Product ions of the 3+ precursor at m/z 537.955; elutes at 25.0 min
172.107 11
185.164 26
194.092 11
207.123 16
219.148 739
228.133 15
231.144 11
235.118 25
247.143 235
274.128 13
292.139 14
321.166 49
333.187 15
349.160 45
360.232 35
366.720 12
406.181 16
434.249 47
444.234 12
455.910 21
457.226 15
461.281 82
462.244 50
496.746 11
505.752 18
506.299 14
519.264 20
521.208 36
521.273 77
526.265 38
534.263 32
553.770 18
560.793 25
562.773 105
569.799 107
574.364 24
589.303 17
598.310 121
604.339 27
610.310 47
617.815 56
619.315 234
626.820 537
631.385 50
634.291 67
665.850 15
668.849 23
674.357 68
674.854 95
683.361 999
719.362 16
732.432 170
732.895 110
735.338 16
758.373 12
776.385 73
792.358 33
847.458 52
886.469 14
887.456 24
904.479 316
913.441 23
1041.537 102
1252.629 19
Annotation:
  461.281 y4
  231.144 y4^2+
  574.364 y5
  631.385 y6
  732.432 y7
  366.720 y7^2+
  847.458 y8
  904.479 y9
  1041.537 y10
  521.273 y10^2+
  569.799 y11^2+
  598.310 y12^2+
  683.361 y14^2+
  455.910 y14^3+
  732.895 y15^2+
  247.143 b2
  1252.629 b13
  626.820 b13^2+
  172.107 y3-NH3^2+
  886.469 y9-H2O
  887.456 y9-NH3
  444.234 y9-NH3^2+
  560.793 y11-H2O^2+
  589.303 y12-H2O^2+
  674.357 y14-H2O^2+
  674.854 y14-NH3^2+
  617.815 b13-H2O^2+
  219.148 a2
  207.123 PH-CO internal
  228.133 IGG internal
  235.118 PH internal
  292.139 GPH internal
  349.160 GGPH internal
Suggested sequence: FVIGGPHGDTGLTGRK
How sure: confident, 99%
Modified residues: none
Chemical formula: C71H114N22O21
Bonds covered: 12 of 15
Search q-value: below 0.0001
Protein match: S-adenosylmethionine synthase (metK, A5FJU1)
Residues: 241-256
Taxon: Flavobacterium johnsoniae
Neutral mass: 1610.843 Da

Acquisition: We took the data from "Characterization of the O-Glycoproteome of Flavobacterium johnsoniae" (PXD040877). Origin (species): Flavobacterium johnsoniae UW101. The sample: strain: UW101; material: soluble fraction; extract: SDS-PAGE gel bands, trypsin digest. The protein sample was treated with trypsin for digestion. The mass spectrometer was Orbitrap Fusion Lumos.